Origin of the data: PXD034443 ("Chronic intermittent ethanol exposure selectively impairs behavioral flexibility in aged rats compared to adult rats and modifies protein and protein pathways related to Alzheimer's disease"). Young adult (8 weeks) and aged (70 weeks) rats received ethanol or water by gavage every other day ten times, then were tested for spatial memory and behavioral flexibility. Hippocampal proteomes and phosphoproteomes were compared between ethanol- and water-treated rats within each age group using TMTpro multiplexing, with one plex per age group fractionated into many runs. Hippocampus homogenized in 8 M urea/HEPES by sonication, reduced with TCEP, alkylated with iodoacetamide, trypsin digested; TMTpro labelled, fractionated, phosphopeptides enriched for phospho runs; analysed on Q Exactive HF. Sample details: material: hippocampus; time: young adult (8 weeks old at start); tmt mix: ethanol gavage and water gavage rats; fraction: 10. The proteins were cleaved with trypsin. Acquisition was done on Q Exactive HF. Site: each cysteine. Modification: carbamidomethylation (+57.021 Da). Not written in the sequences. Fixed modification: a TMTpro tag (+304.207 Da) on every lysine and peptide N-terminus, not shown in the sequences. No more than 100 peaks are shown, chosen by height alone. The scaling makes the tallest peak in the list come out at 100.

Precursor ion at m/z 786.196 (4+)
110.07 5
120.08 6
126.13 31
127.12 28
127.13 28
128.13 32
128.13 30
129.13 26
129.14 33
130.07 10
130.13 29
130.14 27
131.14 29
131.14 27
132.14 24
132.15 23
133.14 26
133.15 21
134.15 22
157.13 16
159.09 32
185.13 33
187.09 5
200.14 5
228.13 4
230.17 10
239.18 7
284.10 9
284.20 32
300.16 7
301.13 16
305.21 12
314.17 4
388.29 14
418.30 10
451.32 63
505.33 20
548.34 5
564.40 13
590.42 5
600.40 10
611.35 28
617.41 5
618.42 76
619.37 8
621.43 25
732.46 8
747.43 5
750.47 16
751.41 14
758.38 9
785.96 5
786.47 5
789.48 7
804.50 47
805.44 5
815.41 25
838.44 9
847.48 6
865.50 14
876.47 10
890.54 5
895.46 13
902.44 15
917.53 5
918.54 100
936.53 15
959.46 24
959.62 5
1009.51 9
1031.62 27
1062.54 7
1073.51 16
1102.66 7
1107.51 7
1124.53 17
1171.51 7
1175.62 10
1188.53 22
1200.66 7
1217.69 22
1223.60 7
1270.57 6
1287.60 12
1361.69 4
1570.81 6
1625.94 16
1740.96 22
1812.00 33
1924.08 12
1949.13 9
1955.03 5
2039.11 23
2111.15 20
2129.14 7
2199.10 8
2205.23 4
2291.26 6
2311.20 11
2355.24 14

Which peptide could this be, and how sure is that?
LSIWNIADIADKQEAN[+0.9840]EGLK [confident, 99%]

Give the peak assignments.
451.32 is y1; 564.40 is y2; 621.43 is y3; 750.47 is y4; 865.50 is y5; 936.53 is y6; 1625.94 is y9; 1740.96 is y10; 1812.00 is y11; 2111.15 is y14; 418.30 is b1; 505.33 is b2; 618.42 is b3; 804.50 is b4; 918.54 is b5; 1031.62 is b6; 1102.66 is b7; 1217.69 is b8; 1949.13 is b12; 732.46 is y4-18; 847.48 is y5-18; 1175.62 is y8-18; 600.40 is b3-18; 1200.66 is b8-17; 590.42 is a3; 890.54 is a5; 157.13 is internal IA-28; 185.13 is internal IA; 200.14 is internal NI-28; 228.13 is internal NI; 300.16 is internal IAD; 301.13 is internal WN; 548.34 is internal DK; 619.37 is internal ADK; 747.43 is internal ADKQ; 805.44 is internal DKQE; 159.09 is immonium W; 305.21 is cleaved tag; 126.13 is tag reporter; 127.12 is tag reporter; 127.13 is tag reporter; 128.13 is tag reporter; 128.13 is tag reporter; 129.13 is tag reporter; 129.14 is tag reporter; 130.13 is tag reporter; 130.14 is tag reporter; 131.14 is tag reporter; 131.14 is tag reporter; 132.14 is tag reporter; 132.15 is tag reporter; 133.14 is tag reporter; 133.15 is tag reporter; 134.15 is tag reporter

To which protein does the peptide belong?
WD repeat-containing protein 7 (Wdr7, Q9ERH3), residues 353 to 372.

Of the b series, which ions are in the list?
b1, b2, b3, b4, b5, b6, b7, b8 and b12.